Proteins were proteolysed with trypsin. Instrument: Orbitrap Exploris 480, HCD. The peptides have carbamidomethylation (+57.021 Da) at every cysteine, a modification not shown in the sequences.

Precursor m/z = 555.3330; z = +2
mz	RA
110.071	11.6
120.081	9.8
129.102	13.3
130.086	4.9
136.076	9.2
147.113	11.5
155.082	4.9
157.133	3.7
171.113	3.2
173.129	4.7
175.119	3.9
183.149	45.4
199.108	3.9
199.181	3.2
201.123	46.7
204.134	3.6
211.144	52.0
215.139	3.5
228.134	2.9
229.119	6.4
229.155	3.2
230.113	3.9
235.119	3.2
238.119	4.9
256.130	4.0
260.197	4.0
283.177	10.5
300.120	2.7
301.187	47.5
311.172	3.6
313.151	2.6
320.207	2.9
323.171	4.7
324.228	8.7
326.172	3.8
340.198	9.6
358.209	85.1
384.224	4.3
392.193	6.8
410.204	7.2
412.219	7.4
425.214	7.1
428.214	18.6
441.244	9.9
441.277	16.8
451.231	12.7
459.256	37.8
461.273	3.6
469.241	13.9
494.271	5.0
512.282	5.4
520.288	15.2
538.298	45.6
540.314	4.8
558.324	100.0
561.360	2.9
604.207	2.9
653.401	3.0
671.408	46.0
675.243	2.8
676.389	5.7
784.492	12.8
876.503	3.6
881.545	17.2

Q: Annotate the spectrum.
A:
- 147.113: y1 +K
- 260.197: y2 +L
- 461.273: y5 +GSG
- 558.324: y6 +P
- 671.408: y7 +I
- 784.492: y8 +I
- 881.545: y9 +P
- 441.277: y9^2
- 229.119: b2 +DI
- 326.172: b3 +P
- 129.102: y1-H2O
- 130.086: y1-NH3
- 540.314: y6-H2O
- 653.401: y7-H2O
- 201.123: a2
- 324.228: IPI internal
- 412.219: PGSGL internal

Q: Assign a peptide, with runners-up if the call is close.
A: DIPIIPGSGLK
Match confidence: 0.99
Runners-up: none close

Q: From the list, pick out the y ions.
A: y1, y2, y5, y6, y7, y8 and y9.